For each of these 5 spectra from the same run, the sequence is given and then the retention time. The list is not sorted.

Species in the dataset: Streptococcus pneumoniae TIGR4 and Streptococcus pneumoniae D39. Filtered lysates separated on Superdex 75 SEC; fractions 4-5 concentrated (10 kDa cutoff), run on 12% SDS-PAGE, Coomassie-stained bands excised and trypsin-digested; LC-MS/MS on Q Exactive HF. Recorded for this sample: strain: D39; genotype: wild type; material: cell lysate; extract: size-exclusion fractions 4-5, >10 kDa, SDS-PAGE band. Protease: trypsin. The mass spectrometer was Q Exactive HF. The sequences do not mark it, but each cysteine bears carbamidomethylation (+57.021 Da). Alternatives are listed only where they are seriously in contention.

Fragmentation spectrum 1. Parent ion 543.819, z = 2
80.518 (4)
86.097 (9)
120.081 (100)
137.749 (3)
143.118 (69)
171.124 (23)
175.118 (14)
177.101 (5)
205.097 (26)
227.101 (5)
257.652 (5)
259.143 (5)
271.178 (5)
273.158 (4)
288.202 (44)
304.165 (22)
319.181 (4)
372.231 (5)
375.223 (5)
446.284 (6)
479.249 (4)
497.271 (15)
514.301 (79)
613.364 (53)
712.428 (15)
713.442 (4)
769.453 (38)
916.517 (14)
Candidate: GIFGVVPEIR, 0.99
Fragment ions: imm. L/I at 86.097 | imm. F at 120.081 | a2 at 143.118 | y1 at 175.118 | int FG-CO at 177.101 | int FG at 205.097 | int PE at 227.101 | y2-NH3 at 271.178 | y2 at 288.202 | int FGV at 304.165 | y4-NH3 at 497.271 | y4 at 514.301 | y5 at 613.364 | y6 at 712.428 | y7 at 769.453 | y8 at 916.517
Recorded at 73.9 min

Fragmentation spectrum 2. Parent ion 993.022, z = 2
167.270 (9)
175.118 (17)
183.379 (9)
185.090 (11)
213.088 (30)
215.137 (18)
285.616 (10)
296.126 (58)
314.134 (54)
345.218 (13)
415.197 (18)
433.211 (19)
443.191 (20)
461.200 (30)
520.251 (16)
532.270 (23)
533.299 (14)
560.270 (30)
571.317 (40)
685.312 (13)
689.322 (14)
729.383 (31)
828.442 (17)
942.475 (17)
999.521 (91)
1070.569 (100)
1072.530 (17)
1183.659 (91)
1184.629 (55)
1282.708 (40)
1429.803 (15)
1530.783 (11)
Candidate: ELPDTFVIAGNVGTPEAVR, 0.99
Fragment ions: y1 at 175.118 | int PD-CO at 185.090 | int PD at 213.088 | a2 at 215.137 | int PDT at 314.134 | y3 at 345.218 | int PDTF at 461.200 | int PDTFV at 560.270 | y5 at 571.317 | b6-H2O at 685.312 | y7 at 729.383 | y8 at 828.442 | y10 at 999.521 | y11 at 1070.569 | y12 at 1183.659 | y13 at 1282.708 | y14 at 1429.803
Recorded at 73.9 min

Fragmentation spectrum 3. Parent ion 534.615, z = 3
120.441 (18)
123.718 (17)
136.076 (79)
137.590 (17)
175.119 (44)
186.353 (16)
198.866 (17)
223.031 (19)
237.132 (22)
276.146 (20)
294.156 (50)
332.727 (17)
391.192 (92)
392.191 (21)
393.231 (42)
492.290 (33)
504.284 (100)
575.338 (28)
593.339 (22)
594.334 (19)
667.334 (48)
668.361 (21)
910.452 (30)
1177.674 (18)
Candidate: GVHVVTVNEYLSER, 0.99
Fragment ions: imm. Y at 136.076 | y1 at 175.119 | b3-H2O at 276.146 | b3 at 294.156 | y3 at 391.192 | b4 at 393.231 | b5 at 492.290 | y4 at 504.284 | b6-H2O at 575.338 | b6 at 593.339 | y5 at 667.334
Recorded at 63.3 min

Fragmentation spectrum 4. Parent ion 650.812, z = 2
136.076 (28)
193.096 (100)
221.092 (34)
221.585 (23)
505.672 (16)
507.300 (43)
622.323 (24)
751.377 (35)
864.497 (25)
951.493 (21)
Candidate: GYESLEDFRGK, 0.99
Fragment ions: imm. Y at 136.076 | a2 at 193.096 | b2 at 221.092 | y4 at 507.300 | y5 at 622.323 | y6 at 751.377 | y8 at 951.493
Recorded at 55.2 min

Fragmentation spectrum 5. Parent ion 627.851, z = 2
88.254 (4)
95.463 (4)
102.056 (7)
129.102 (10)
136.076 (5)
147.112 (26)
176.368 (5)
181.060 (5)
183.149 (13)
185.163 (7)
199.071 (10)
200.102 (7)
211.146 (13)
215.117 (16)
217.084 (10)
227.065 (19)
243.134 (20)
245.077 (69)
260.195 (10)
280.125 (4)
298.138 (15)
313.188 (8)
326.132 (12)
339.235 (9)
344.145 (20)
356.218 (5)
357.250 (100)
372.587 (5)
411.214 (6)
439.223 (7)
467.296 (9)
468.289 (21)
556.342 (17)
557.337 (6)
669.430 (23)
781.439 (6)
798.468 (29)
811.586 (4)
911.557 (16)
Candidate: EDVLELAQPLK, 0.99
Fragment ions: a1 at 102.056 | y1-H2O at 129.102 | y1 at 147.112 | int PL-CO at 183.149 | int AQ at 200.102 | int PL at 211.146 | a2 at 217.084 | b2-H2O at 227.065 | int LE at 243.134 | b2 at 245.077 | y2 at 260.195 | int LAQ at 313.188 | b3-H2O at 326.132 | b3 at 344.145 | int LEL at 356.218 | y3 at 357.250 | b4-H2O at 439.223 | y4-H2O at 467.296 | y5 at 556.342 | y6 at 669.430 | y7-NH3 at 781.439 | y7 at 798.468 | y8 at 911.557
Recorded at 69.6 min